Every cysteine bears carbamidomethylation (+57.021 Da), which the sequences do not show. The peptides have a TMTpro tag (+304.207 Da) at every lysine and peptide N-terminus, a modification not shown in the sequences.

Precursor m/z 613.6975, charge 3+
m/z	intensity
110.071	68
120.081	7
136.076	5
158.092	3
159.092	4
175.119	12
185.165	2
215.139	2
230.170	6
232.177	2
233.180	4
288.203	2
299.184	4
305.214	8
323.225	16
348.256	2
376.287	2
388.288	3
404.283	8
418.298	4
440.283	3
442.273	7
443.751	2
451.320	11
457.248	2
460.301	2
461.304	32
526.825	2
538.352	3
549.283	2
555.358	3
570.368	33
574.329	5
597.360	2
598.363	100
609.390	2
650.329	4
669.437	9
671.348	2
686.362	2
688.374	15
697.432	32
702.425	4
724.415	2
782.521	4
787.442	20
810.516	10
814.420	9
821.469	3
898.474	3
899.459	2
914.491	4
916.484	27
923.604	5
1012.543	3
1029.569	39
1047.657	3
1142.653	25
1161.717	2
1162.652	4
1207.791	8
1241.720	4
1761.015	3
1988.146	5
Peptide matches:
1. VGHVILEVNGQTLR [99%]
Formula: C75[13C]7H140N22[15N]2O23 | Calculated mass: 1838.0699 Da | Precursor mass error: +0.4 ppm | Share of listed intensity explained: 76% | Cleavages seen: 11 of 13 | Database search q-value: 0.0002 | Protein's organism: Rattus norvegicus
Identified fragments:
110.071	68	imm(H)
120.081	7	?
136.076	5	?
158.092	3	y1-NH3+
159.092	4	?
175.119	12	y1+
185.165	2	?
215.139	2	internal-TL
230.170	6	?
232.177	2	?
233.180	4	?
288.203	2	y2+
299.184	4	?
305.214	8	cleaved tag
323.225	16	?
348.256	2	?
376.287	2	a1+
388.288	3	?
404.283	8	b1+
418.298	4	?
440.283	3	?
442.273	7	?
443.751	2	?
451.320	11	?
457.248	2	?
460.301	2	?
461.304	32	b2+
526.825	2	b7++
538.352	3	?
549.283	2	?
555.358	3	?
570.368	33	a3+
574.329	5	y5+
597.360	2	?
598.363	100	b3+
609.390	2	?
650.329	4	?
669.437	9	a4+
671.348	2	y6-NH3+
686.362	2	?
688.374	15	y6+
697.432	32	b4+
702.425	4	?
724.415	2	?
782.521	4	a5+
787.442	20	y7+
810.516	10	b5+
814.420	9	?
821.469	3	?
898.474	3	y8-H2O+
899.459	2	y8-NH3+
914.491	4	?
916.484	27	y8+
923.604	5	b6+
1012.543	3	y9-NH3+
1029.569	39	y9+
1047.657	3	?
1142.653	25	y10+
1161.717	2	?
1162.652	4	?
1207.791	8	?
1241.720	4	y11+
1761.015	3	?
1988.146	5	?

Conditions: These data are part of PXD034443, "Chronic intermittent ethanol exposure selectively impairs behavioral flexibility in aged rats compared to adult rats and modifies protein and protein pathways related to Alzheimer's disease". Source species: Rattus norvegicus. Recorded for this sample: material: hippocampus; time: aged (70 weeks old at start); tmt mix: ethanol gavage and water gavage rats; fraction: 8. The digestion used trypsin. Acquisition instrument: Q Exactive HF.